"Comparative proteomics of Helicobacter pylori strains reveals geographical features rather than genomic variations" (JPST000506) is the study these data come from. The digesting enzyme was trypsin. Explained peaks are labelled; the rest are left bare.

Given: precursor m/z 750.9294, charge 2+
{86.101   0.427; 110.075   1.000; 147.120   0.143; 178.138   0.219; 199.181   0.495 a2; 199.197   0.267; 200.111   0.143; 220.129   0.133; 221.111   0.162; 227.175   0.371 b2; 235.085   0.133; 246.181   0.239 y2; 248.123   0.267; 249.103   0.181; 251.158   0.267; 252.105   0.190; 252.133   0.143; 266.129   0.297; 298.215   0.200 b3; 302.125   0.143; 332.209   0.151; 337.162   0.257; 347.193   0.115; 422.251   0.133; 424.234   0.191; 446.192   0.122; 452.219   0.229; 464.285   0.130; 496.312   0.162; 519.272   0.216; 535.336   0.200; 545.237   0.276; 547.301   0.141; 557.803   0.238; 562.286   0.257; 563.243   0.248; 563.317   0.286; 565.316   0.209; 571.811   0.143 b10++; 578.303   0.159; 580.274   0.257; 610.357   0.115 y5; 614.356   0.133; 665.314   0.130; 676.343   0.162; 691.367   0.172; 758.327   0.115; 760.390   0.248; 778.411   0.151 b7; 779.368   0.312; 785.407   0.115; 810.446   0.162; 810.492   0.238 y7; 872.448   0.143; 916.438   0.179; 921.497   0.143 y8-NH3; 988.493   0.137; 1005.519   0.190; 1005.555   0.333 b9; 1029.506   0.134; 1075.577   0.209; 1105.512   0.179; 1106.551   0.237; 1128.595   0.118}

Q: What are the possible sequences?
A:
- IIAQHQSLNHLVK | 99%

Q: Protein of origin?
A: DUF342 domain-containing protein (RGC63_06820, A0AAW9KQ98, Helicobacter pylori), residues 476 to 488 (shared; other genes: 39).

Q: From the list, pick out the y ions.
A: y2, y5 and y7.